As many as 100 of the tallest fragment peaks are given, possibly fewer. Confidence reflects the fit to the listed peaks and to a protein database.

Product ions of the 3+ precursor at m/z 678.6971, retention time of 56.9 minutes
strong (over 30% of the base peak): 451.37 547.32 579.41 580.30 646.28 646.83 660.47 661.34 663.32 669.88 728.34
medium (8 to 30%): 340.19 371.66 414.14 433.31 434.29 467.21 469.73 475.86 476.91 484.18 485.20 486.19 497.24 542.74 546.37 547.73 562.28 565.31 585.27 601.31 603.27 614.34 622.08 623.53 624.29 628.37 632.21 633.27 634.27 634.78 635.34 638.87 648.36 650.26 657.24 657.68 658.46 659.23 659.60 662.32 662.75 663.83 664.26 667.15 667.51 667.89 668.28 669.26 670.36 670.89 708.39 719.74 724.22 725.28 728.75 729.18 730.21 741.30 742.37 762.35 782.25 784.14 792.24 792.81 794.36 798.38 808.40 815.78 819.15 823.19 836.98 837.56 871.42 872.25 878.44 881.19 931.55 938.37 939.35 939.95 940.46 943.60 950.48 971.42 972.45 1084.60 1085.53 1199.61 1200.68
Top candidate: [TMTpro]-VM[Oxidation]SDFAINQEQK[TMTpro]
Confidence in the match: probable, 90%
Mass error: -2.7 ppm
Share of listed intensity explained: 15%
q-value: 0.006
Species: Homo sapiens
Neutral mass: 2033.069 Da
Stretches of unproven order: V1-M2, S3-A6, N8-Q9
Explained peaks:
* 451.37 = y(1)
* 579.41 = y(2)
* 728.34 = b(10)²⁺
* 1084.60 = b(7)
* 663.83 = b(9)²⁺
* 971.42 = b(6)
* 708.39 = y(3)
* 742.37 = y(10)²⁺
* 972.45 = b(6) isotope
* 950.48 = y(5)
* 1085.53 = b(7) isotope

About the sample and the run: The sample derives from Homo sapiens. Chemical proteomic (activity-based protein profiling) study of bicyclopyrrolidine acrylamide stereoprobes to find proteins they engage stereoselectively in human cancer cells, leading to a TRMT112 ligand that acts only in the METTL5 complex. These runs are fractions of one TMT multiplex from protein-directed ABPP in Ramos cells pretreated with non-alkyne competitors or DMSO and then with stereomatched alkyne probes. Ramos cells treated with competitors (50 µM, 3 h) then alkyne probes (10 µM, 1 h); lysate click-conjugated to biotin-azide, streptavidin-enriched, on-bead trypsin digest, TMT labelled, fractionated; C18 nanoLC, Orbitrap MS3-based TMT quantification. Proteins were digested with trypsin. The fragmentation method was CID. Low-resolution MS/MS; allow 0.5 m/z on fragment masses.